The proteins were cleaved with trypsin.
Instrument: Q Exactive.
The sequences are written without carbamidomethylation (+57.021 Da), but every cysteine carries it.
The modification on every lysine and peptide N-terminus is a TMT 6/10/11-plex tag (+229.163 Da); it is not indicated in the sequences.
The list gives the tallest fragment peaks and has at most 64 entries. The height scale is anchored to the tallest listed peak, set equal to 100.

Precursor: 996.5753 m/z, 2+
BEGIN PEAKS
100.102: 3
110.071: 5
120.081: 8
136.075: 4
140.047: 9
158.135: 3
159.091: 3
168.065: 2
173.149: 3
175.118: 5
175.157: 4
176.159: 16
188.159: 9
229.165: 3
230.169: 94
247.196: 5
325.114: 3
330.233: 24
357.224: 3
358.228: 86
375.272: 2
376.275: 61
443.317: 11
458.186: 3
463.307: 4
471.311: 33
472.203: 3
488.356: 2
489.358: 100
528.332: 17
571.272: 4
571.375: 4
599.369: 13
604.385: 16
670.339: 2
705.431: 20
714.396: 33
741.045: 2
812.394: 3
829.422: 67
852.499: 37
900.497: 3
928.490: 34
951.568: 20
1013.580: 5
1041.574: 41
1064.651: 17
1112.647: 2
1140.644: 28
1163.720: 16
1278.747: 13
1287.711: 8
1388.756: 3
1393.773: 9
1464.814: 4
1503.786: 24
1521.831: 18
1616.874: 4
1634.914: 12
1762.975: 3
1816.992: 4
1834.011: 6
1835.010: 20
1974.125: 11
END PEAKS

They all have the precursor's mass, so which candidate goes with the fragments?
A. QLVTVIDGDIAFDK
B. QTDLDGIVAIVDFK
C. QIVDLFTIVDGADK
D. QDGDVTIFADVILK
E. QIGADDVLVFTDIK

Which one? E, QIGADDVLVFTDIK. Matched ions (b and y): 6 for A, 4 for B, 6 for C, 6 for D and 26 for E.

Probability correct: 99%
Peak identities:
376.275,y1
489.358,y2
604.385,y3
705.431,y4
852.499,y5
951.568,y6
1064.651,y7
1163.720,y8
1278.747,y9
1393.773,y10
1464.814,y11
1521.831,y12
1634.914,y13
358.228,b1
471.311,b2
528.332,b3
599.369,b4
714.396,b5
829.422,b6
928.490,b7
1041.574,b8
1140.644,b9
1287.711,b10
1388.756,b11
1503.786,b12
1616.874,b13
812.394,b6-NH3
330.233,a1
443.317,a2
571.375,a4
900.497,a7
1013.580,a8
1112.647,a9
120.081,immonium F
230.169,whole tag